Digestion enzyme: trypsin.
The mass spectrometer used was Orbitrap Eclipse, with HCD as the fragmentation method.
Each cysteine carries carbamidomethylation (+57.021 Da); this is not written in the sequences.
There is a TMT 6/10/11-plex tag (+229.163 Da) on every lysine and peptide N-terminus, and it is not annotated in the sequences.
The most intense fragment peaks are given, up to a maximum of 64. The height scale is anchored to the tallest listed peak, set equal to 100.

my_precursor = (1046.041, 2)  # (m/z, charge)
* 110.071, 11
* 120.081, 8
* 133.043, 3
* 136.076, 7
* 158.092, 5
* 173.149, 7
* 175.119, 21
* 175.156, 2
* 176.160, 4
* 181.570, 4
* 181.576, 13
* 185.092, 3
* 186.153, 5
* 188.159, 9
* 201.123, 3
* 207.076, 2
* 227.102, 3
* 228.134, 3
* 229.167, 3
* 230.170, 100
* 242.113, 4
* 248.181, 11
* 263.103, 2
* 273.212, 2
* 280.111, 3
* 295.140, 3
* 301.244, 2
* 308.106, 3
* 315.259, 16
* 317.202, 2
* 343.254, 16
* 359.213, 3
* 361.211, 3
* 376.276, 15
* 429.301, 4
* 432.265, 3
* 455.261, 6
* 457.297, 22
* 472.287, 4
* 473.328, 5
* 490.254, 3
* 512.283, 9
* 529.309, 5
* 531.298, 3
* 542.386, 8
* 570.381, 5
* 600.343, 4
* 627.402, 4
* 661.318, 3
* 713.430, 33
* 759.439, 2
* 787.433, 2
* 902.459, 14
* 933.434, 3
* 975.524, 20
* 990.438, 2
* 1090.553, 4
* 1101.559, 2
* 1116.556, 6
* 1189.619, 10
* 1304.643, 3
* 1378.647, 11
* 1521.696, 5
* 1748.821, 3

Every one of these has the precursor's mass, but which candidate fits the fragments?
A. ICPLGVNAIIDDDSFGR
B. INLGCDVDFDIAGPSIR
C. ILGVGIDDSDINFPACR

Which one? B, INLGCDVDFDIAGPSIR. b and y ions with a match: 7 for A, 19 for B and 3 for C.

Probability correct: 99%
Fragment ions:
* 175.12 = y1
* 472.29 = y4
* 529.31 = y5
* 600.34 = y6
* 713.43 = y7
* 975.52 = y9
* 1090.55 = y10
* 1189.62 = y11
* 1304.64 = y12
* 1521.70 = y14
* 1748.82 = y16
* 343.25 = b1
* 457.30 = b2
* 570.38 = b3
* 627.40 = b4
* 787.43 = b5
* 902.46 = b6
* 1116.56 = b8
* 1378.65 = b10
* 158.09 = y1-NH3
* 455.26 = y4-NH3
* 512.28 = y5-NH3
* 315.26 = a1
* 429.30 = a2
* 542.39 = a3
* 759.44 = a5
* 185.09 = internal-PS
* 201.12 = internal-SI
* 228.13 = internal-NL
* 242.11 = internal-GPS
* 263.10 = internal-DF
* 120.08 = immonium F
* 133.04 = immonium C(cam)
* 230.17 = cleaved tag